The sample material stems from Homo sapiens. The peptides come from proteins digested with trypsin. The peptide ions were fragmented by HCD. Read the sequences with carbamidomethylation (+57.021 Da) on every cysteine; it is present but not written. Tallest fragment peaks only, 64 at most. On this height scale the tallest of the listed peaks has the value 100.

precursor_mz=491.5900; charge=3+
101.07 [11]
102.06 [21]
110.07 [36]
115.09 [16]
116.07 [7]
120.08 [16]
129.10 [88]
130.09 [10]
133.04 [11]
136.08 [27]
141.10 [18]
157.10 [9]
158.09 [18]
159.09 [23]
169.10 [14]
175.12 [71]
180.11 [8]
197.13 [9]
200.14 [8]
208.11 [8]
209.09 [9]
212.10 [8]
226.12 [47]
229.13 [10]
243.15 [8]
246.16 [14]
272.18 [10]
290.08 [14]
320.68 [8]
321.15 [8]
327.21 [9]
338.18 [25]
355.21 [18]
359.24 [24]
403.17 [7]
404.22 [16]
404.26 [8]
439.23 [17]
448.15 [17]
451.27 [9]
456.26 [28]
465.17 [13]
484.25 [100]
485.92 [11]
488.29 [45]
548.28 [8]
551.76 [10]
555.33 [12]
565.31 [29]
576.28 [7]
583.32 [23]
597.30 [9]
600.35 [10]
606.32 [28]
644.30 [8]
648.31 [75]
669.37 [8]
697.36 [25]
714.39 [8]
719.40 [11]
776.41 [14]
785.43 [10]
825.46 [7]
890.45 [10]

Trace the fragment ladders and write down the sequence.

The precursor appears at m/z 491.5900 with charge 3+; its neutral mass is 1471.748 Da.

y series, reading in from the C-terminus, initial value water plus a proton (19.018):
y1 175.12: +156.10 = R
y2 246.16: +71.04 = A
y3 359.24: +113.08 = L/I
y4 488.29: +129.05 = E
y5 648.31: +160.02 = C(+57.02)
y6 776.41: +128.10 = K
y7 890.45: +114.04 = N
Subtracting the last y ion from MH+: 582.31 = a gap, left open

b series, read from the N-terminus, starting from a proton (1.007):
b? 484.25: +483.24 = a gap, left open
b? 583.32: +99.07 = V
b? 697.36: +114.04 = N
b? 825.46: +128.10 = K

The steps fix [483.24 Da]VNKCELAR, where a mass stands for residues that they leave open. Any L could be I.

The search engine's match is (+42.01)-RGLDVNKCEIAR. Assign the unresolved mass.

(+42.01)-RGLD accounts for the 483.24 gap (calc. 483.244).
Calculated mass 1471.757 Da; observed 1471.748 Da.

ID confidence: 90%
Peaks accounted for: 102.06: E immonium | 133.04: C(cam) immonium | 158.09: y1-NH3 | 175.12: y1 | 229.13: y2-NH3 | 246.16: y2 | 359.24: y3 | 403.17: CEI internal | 456.26: a4 | 484.25: b4 | 485.92: prec-NH3^3+ | 488.29: y4 | 555.33: a5 | 565.31: b5-H2O | 583.32: b5 | 648.31: y5 | 669.37: a6 | 697.36: b6 | 776.41: y6 | 825.46: b7 | 890.45: y7